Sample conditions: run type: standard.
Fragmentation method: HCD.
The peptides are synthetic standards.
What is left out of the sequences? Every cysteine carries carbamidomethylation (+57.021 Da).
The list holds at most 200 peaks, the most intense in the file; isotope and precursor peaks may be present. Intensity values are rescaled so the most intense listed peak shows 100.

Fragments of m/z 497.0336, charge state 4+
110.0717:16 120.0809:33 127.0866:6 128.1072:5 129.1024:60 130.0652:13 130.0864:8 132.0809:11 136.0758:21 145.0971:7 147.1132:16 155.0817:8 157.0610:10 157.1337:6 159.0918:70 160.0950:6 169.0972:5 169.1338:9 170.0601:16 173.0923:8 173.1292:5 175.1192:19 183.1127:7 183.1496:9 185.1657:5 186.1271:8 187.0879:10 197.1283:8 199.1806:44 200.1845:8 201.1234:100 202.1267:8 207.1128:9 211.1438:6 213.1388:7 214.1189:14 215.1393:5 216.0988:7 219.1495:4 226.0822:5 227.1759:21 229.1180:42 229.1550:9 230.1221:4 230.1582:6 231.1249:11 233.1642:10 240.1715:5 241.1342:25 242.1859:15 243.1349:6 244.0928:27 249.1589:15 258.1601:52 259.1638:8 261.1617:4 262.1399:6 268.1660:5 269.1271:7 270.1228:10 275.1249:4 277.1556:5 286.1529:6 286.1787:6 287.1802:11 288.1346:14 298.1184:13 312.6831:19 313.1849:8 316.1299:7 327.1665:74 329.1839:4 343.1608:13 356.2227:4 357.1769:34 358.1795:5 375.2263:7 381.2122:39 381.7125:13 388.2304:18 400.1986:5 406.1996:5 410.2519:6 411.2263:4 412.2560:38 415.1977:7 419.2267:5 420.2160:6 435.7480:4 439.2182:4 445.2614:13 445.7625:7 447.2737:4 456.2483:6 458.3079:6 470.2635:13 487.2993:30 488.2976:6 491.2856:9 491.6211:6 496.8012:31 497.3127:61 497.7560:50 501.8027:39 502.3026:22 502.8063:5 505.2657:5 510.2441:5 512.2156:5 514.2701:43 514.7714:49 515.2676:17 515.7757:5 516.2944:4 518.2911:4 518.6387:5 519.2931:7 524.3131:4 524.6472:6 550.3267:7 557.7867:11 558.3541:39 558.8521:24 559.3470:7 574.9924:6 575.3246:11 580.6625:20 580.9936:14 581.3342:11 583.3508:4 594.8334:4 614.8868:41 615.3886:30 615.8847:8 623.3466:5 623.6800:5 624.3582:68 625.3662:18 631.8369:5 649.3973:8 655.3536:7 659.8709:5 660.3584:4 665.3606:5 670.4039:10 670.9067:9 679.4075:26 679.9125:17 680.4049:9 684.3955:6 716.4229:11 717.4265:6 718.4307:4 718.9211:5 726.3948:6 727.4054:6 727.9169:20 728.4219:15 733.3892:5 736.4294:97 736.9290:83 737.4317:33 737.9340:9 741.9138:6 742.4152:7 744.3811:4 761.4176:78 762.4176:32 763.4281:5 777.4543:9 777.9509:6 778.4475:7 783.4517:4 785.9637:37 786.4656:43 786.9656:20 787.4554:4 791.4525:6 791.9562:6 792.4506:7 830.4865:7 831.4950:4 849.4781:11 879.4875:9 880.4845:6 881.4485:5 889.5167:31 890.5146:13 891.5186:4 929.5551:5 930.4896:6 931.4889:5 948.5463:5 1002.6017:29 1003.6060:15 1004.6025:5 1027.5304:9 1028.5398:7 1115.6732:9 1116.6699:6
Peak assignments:
* 201.12 = a2
* 736.43 = y12^2
* 736.93 = y12^2+i
* 761.42 = y6
* 159.09 = W immonium
* 624.36 = y5
* 258.16 = int WV-CO
* 199.18 = int LI-CO
* 786.47 = y13^2+i
* 514.27 = b4
* 229.12 = b2
* 614.89 = y10^2
* 501.80 = y8^2
* 381.21 = y6^2
* 785.96 = y13^2
* 357.18 = int NEL
* 737.43 = y12^2+2i
* 762.42 = y6+i
* 889.52 = y7
* 615.39 = y10^2+i
* 487.30 = y4
* 1002.60 = y8
* 244.09 = int NE
* 679.41 = y11^2
* 502.30 = y8^2+i
* 227.18 = int LI
* 786.97 = y13^2+2i
* 727.92 = y12-NH3^2
* 175.12 = y1
* 312.68 = y5^2
* 388.23 = y3
* 625.37 = y5+i
* 679.91 = y11^2+i
* 110.07 = H immonium
* 1003.61 = y8+i
* 728.42 = y12-NH3^2+i
* 242.19 = int LK
* 288.13 = int EW-CO
* 214.12 = int VN
* 470.26 = int NELI
* 445.26 = y7^2
* 381.71 = y6^2+i
* 890.51 = y7+i
* 343.16 = int VNE
* 298.12 = int EW-H2O
* 670.40 = y11-H2O^2
* 1115.67 = y9
* 670.91 = y11-H2O^2+i
* 491.29 = y12^3
* 777.45 = y13-NH3^2
* 737.93 = y12^2+3i
* 259.16 = int WV-CO+i
* 200.18 = int LI-CO+i
* 313.18 = int VNV
* 202.13 = a2+i
* 615.88 = y10^2+2i
* 316.13 = int EW
* 216.10 = int NE-CO
* 445.76 = y7^2+i
* 415.20 = b3
* 778.45 = y13-NH3^2+2i
* 243.13 = int EL
* 1116.67 = y9+i
* 286.15 = int WV
* 160.10 = W immonium+i
* 524.65 = y13^3+i
* 456.25 = int VNEL
* 491.62 = y12^3+i
* 777.95 = y13-NH3^2+i
* 215.14 = int EL-CO
* 358.18 = int NEL+i
* 400.20 = int WVN
* 1004.60 = y8+2i
* 502.81 = y8^2+2i
* 226.08 = int NE-H2O
* 891.52 = y7+2i
* 230.12 = b2+i
* 275.12 = int HH
* 524.31 = y13^3
Proposed sequence: VEWVNELILKHHVNVR [99%]
Calculated monoisotopic mass: 1984.1007 Da
Share of listed intensity explained: 57%
Bond coverage: 13 of 15
Neutral mass: 1984.105 Da